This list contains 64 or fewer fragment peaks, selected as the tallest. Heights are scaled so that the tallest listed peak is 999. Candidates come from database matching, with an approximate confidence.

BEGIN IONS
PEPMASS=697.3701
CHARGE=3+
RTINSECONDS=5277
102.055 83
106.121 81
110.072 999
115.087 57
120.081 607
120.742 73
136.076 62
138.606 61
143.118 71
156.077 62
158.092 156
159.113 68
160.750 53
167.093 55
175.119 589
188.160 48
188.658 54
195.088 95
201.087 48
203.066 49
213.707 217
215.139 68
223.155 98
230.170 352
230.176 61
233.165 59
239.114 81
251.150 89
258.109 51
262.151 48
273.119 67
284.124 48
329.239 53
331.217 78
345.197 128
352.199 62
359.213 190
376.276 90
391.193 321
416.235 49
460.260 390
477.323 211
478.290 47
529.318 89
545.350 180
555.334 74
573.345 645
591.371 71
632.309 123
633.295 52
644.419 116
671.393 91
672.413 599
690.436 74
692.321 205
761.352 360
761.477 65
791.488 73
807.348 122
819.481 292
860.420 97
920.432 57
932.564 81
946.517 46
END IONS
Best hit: (+229.16)-ETLVFLTHLDSVDTDR
Reliability: secure, 99%
Other possibilities: none close
Modifications: a TMT 6/10/11-plex tag on the N-terminus
Theoretical neutral mass: 2089.0894 Da
Share of listed intensity explained: 69%
Protein match: Exportin-1 (emb, Q9TVM2)
Location: 451-466
Observed mass: 2089.088 Da
Peak labels:
immonium E: 102.055
immonium H: 110.072
immonium F: 120.081
y1-NH3: 158.092
y1: 175.119
int DS: 203.066
int TL: 215.139
int HL-CO: 223.155
cleaved tag: 230.170
int TH: 239.114
int HL: 251.150
y2-NH3: 273.119
a1: 331.217
int LTH: 352.199
b1: 359.213
y3: 391.193
b2: 460.260
a3: 545.350
b3-H2O: 555.334
b3: 573.345
a4: 644.419
b4: 672.413
y6: 692.321
a5: 791.488
y7: 807.348
b5: 819.481
y8: 920.432
b6: 932.564

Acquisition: The sample was sourced from Drosophila melanogaster. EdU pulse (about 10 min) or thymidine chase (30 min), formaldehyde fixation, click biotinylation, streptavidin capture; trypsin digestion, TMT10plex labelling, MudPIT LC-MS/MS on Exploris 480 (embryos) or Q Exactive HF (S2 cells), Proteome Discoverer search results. Conditions of this sample: material: whole embryos; time: 3-5 h after egg laying (post-MZT); extract: iPOND streptavidin pull-down of EdU-labelled nascent chromatin; multiplexed conditions: EdU pulse and thymidine chase replicates. The protease used was trypsin. Fragmentation type: HCD.